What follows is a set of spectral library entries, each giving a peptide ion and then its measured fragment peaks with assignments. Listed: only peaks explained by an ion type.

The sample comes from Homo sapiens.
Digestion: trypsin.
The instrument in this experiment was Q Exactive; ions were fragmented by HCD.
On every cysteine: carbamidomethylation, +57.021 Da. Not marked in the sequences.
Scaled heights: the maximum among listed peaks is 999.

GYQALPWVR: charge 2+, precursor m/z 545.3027
84.045=159 [Q-NH3 immonium];
86.097=999 [L/I immonium];
101.072=318 [Q immonium];
136.077=215 [Y immonium];
159.093=66 [W immonium];
175.122=114 [y1];
185.130=29 [AL internal];
193.099=316 [a2];
200.105=44 [QA internal];
221.096=81 [b2];
279.166=67 [y4^2+];
349.154=141 [b3];
420.193=81 [b4];
460.266=34 [y3];
557.326=500 [y4];
670.410=145 [y5];
741.448=310 [y6];
852.480=46 [y7-NH3];
869.511=114 [y7]
Confidence: 0.99

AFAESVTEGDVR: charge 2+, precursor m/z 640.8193
102.056=82 [E immonium];
112.088=60 [R-NH3 immonium];
120.082=616 [F immonium];
173.095=112 [AE-CO internal];
173.131=372 [VT-CO internal];
175.122=210 [y1];
191.120=988 [a2];
201.090=259 [AE internal];
201.126=135 [VT internal];
219.115=999 [b2];
274.190=801 [y2];
290.154=382 [b3];
348.160=69 [FAE internal];
446.241=178 [y4];
575.280=207 [y5];
587.289=59 [b6-H2O];
596.786=80 [y11-NH3^2+];
676.332=803 [y6];
775.407=346 [y7];
862.437=892 [y8];
991.485=443 [y9];
1062.514=694 [y10]
Confidence: 0.99

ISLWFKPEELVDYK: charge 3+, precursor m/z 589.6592
129.104=762 [y1-H2O];
130.088=113 [y1-NH3];
136.077=337 [Y immonium];
147.116=237 [y1];
159.093=568 [W immonium];
173.130=400 [a2];
183.116=86 [b2-H2O];
201.125=367 [b2];
272.179=87 [LW-CO internal];
276.172=286 [FK internal];
296.201=86 [b3-H2O];
300.175=194 [LW internal];
306.164=166 [WF-CO internal];
310.179=509 [y2];
334.158=102 [WF internal];
387.204=142 [SLW internal];
425.211=132 [y3];
524.274=74 [y4];
560.806=104 [y9^2+];
634.341=73 [y10^2+];
683.335=126 [PEELVD internal];
727.389=230 [y11^2+];
783.918=115 [y12^2+];
827.442=277 [y13^2+];
992.504=999 [y8];
1120.581=205 [y9];
1267.678=170 [y10]
Confidence: 0.99